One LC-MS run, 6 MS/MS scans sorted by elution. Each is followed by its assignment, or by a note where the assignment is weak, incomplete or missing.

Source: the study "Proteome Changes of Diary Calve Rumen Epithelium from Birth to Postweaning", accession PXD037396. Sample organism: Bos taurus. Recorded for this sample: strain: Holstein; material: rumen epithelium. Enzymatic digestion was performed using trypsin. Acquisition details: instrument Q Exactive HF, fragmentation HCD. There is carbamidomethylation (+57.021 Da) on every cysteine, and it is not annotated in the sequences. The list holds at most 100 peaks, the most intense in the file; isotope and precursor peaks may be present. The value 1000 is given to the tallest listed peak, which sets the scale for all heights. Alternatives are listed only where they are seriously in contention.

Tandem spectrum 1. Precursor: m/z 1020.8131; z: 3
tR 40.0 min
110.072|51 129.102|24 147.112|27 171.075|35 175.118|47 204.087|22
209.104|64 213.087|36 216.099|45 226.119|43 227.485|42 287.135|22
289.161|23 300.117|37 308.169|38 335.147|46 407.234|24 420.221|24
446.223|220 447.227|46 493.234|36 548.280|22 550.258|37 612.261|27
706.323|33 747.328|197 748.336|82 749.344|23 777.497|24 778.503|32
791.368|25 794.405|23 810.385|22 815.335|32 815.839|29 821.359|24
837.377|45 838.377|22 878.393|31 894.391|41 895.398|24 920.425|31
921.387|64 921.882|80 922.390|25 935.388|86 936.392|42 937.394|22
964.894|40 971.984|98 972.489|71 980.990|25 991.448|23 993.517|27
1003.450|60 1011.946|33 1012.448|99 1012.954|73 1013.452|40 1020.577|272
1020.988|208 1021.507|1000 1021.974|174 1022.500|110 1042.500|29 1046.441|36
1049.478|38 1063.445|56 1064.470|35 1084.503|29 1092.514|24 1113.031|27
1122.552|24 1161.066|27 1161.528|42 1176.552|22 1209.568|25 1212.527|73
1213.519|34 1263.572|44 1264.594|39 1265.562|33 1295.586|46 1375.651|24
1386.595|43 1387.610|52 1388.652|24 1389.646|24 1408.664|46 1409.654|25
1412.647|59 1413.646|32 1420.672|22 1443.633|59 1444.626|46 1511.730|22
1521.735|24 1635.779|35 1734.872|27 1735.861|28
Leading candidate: GETGPP[Oxidation]GPQGPP[Oxidation]GPQGPSGLSIQGMP[Oxidation]GMP[Oxidation]GEK (long shot); else GETGPP[Oxidation]GPQGPP[Oxidation]GPQGPSGLSIQGMPGM[Oxidation]P[Oxidation]GEK (long shot)
Peak annotations, assuming the first:
129.102 y1-H2O+
147.112 y1+
300.117 internal P[Oxidation]GE
446.223 y4+
447.227 y4+ isotope
550.258 internal PP[Oxidation]GPQG
612.261 b7+
747.328 y7+
748.336 y7+ isotope
749.344 y7+ 2nd isotope
837.377 b9+
838.377 b9+ isotope
894.391 b10+
895.398 b10+ isotope
935.388 y9+
936.392 y9+ isotope
937.394 y9+ 2nd isotope
991.448 b11+
1046.441 y10-NH3+
1063.445 y10+
1161.528 b13+
1176.552 y11+
1263.572 y12+
1443.633 b16+
1444.626 b16+ isotope

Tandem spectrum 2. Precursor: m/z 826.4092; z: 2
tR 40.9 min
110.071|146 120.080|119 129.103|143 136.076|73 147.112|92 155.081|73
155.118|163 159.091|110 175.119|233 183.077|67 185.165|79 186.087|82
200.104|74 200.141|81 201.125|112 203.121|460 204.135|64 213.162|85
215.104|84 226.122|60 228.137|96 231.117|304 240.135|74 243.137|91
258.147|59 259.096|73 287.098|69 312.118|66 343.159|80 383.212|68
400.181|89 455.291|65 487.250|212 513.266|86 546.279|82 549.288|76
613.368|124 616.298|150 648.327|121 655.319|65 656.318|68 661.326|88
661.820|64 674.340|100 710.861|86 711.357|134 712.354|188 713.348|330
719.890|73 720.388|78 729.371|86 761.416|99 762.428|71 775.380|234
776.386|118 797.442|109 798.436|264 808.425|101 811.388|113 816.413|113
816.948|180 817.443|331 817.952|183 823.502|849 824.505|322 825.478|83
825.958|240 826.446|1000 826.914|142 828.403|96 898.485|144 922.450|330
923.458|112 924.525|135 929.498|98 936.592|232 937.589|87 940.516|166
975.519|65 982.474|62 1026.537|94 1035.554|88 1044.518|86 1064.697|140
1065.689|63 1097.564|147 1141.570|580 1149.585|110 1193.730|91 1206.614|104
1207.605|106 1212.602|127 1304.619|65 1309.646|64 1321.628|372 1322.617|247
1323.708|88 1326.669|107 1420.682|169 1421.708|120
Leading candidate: VMVN[Deamidated]GNLFTQYAHR picked at isotope +1 (very likely)
Peak annotations:
110.071 H immonium
120.080 F immonium
136.076 Y immonium
175.119 y1+
203.121 a2+
231.117 b2+
287.098 internal N[Deamidated]GN
383.212 y3+
400.181 internal N[Deamidated]GNL
546.279 y4+
661.326 y11++
674.340 y5+
710.861 y12++
711.357 b7-H2O+
729.371 b7+
775.380 y6+
776.386 y6+ isotope
922.450 y7+
923.458 y7+ isotope
1035.554 y8+
1149.585 y9+
1206.614 y10+
1304.619 y11-NH3+
1321.628 y11+
1420.682 y12+

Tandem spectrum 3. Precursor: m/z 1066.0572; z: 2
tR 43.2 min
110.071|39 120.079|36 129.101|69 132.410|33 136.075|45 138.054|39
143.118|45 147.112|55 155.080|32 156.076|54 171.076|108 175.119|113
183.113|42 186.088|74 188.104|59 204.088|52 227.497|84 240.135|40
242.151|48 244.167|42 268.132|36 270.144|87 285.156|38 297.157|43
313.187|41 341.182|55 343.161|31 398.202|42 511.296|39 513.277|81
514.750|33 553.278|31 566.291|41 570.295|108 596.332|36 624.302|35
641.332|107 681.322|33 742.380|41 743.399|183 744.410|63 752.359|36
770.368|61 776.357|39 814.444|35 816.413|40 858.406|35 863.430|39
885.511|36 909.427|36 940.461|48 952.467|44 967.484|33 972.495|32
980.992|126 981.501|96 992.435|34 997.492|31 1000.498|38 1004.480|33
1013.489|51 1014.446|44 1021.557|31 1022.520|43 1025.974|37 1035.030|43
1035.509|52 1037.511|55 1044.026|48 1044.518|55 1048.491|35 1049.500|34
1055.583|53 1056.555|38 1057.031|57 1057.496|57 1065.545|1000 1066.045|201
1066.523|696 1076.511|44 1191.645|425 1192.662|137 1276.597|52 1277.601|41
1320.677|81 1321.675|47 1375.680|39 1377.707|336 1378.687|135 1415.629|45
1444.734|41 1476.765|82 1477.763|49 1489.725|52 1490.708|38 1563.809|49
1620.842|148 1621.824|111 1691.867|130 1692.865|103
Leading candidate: GLP[Oxidation]GVAGSVGEP[Oxidation]GPLGIAGPP[Oxidation]GAR (likely)
Peak annotations:
143.118 a2+
175.119 y1+
242.151 internal GIA
270.144 internal P[Oxidation]GV
285.156 internal GVAG
313.187 a4+
341.182 b4+
398.202 internal P[Oxidation]GVAG
511.296 b6+
513.277 y5+
553.278 y6-NH3+
570.295 y6+
596.332 y13++
624.302 y7-NH3+
641.332 y7+
940.461 b11+
972.495 y22-NH3++
980.992 y22++
981.501 y22++ isotope
1021.557 y11+
1035.509 b12-H2O+
1191.645 y13+
1320.677 b15+
1321.675 b15+ isotope
1377.707 b16+
1476.765 y16+
1477.763 y16+ isotope
1563.809 y17+
1620.842 y18+
1691.867 y19+
1692.865 y19+ isotope

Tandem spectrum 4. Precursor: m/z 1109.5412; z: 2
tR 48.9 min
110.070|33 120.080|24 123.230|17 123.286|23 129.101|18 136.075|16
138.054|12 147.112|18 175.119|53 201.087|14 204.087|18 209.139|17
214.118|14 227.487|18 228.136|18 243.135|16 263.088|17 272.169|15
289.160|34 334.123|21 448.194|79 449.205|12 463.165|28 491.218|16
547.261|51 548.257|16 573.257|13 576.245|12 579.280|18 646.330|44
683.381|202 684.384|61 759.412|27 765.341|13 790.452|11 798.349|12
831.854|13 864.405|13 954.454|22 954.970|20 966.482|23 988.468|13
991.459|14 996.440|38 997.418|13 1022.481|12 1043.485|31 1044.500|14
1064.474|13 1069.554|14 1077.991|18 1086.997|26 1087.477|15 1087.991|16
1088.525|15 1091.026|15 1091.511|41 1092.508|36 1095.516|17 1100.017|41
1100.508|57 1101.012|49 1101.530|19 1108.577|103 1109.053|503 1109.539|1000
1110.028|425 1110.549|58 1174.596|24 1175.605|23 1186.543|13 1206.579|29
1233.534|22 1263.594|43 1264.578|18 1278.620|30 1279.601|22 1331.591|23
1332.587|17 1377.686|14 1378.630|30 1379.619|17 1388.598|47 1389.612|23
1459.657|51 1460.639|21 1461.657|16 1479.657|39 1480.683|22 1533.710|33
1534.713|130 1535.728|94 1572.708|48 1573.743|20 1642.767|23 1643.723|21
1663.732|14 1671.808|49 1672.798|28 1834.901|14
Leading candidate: YFHVVIAGPQDSPFEGGTFK and a sodium ion in place of a proton (+21.982 Da), position not fixed by the fragments (toss-up)
Peak annotations:
110.070 H immonium
120.080 F immonium
129.101 y1-H2O+
136.075 Y immonium
147.112 y1+
448.194 b3+
547.261 b4+
646.330 b5+
759.412 b6+
954.454 y18++
991.459 y9+
1331.591 y12+
1332.587 y12+ isotope
1388.598 y13+
1389.612 y13+ isotope
1459.657 y14+
1572.708 y15+
1671.808 y16+
1672.798 y16+ isotope

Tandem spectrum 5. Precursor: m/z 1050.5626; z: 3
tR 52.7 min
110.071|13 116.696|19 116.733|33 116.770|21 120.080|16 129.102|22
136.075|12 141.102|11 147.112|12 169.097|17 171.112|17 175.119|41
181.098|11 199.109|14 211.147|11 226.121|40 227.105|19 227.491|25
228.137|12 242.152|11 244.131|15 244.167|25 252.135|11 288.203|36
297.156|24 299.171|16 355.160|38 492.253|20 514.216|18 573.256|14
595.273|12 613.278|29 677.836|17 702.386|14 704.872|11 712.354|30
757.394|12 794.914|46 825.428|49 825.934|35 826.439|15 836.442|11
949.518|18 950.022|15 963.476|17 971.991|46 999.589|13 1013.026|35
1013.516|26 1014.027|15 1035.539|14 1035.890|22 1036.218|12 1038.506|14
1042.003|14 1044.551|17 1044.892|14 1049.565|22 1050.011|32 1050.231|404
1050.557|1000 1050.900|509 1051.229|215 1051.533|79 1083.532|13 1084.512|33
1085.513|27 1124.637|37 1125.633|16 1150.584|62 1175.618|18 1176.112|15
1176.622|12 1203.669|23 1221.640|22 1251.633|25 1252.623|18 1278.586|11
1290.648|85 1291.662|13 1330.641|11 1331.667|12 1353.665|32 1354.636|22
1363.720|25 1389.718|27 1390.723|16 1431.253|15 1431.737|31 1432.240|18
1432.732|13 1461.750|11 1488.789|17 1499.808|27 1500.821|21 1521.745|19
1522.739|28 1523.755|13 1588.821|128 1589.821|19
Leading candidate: VLTLSERPLDFLDLERPAPTPQNEEIR picked at isotope +1 (very likely)
Peak annotations:
120.080 F immonium
175.119 y1+
288.203 y2+
825.428 y14++
825.934 y14++ isotope
826.439 y14++ 2nd isotope
949.518 b16++
950.022 b16++ isotope
1013.026 y17++
1044.551 prec-NH3+++
1044.892 prec-NH3+++ isotope
1050.231 prec+++
1050.557 prec+++ isotope
1050.900 prec+++ 2nd isotope
1051.229 prec+++ 3rd isotope
1083.532 y9+
1124.637 b10+
1125.633 b10+ isotope
1175.618 y20++
1176.112 y20++ isotope
1176.622 y20++ 2nd isotope
1251.633 y11+
1389.718 y12-H2O+
1390.723 y12-H2O+ isotope
1431.253 b25++
1499.808 b13+
1500.821 b13+ isotope

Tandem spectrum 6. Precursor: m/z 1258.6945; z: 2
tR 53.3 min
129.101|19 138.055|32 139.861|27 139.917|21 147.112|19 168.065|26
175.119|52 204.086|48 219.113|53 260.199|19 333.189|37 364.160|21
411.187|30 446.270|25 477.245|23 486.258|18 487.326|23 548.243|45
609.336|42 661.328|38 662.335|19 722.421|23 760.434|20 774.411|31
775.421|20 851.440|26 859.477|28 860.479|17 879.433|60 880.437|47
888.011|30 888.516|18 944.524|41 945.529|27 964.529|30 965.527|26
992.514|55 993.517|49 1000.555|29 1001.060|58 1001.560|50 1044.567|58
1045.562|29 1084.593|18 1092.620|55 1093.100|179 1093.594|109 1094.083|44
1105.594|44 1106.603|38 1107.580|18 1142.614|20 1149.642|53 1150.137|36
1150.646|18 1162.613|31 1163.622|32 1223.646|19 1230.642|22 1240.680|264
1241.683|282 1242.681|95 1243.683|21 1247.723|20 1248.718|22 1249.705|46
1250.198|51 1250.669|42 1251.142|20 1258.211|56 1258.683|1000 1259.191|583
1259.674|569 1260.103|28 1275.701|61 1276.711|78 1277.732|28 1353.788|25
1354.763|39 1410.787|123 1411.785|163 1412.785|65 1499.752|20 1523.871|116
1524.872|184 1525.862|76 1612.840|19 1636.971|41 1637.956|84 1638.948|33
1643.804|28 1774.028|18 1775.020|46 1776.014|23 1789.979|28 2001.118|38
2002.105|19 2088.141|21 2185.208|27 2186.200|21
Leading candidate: FALPSPEHILGLPVGQHIYLSAR picked at isotope +1 (long shot); else FALPSPEHILGLPVGQ[Deamidated]HIYLSAR (long shot)
Peak annotations, assuming the first:
175.119 y1+
219.113 b2+
333.189 y3+
364.160 internal PEH
411.187 internal PSPE
446.270 y4+
477.245 internal PEHI
548.243 internal PSPEH
609.336 y5+
661.328 internal PSPEHI
662.335 internal PSPEHI isotope
722.421 y6+
851.440 a8+
859.477 y7+
860.479 y7+ isotope
879.433 b8+
880.437 b8+ isotope
964.529 a9+
965.527 a9+ isotope
992.514 b9+
993.517 b9+ isotope
1000.555 y18++
1001.060 y18++ isotope
1001.560 y18++ 2nd isotope
1044.567 y9+
1045.562 y9+ isotope
1092.620 y20++
1105.594 b10+
1106.603 b10+ isotope
1162.613 b11+
1163.622 b11+ isotope
1223.646 y11-NH3+
1240.680 y11+
1241.683 y11+ isotope
1242.681 y11+ 2nd isotope
1243.683 y11+ 3rd isotope
1247.723 a12+
1248.718 a12+ isotope
1249.705 prec-NH3++
1250.198 prec-NH3++ isotope
1275.701 b12+
1276.711 b12+ isotope
1353.788 y12+
1354.763 b13-H2O+
1410.787 y13+
1411.785 y13+ isotope
1412.785 y13+ 2nd isotope
1523.871 y14+
1524.872 y14+ isotope
1636.971 y15+
1774.028 y16+
1775.020 y16+ isotope
1776.014 y16+ 2nd isotope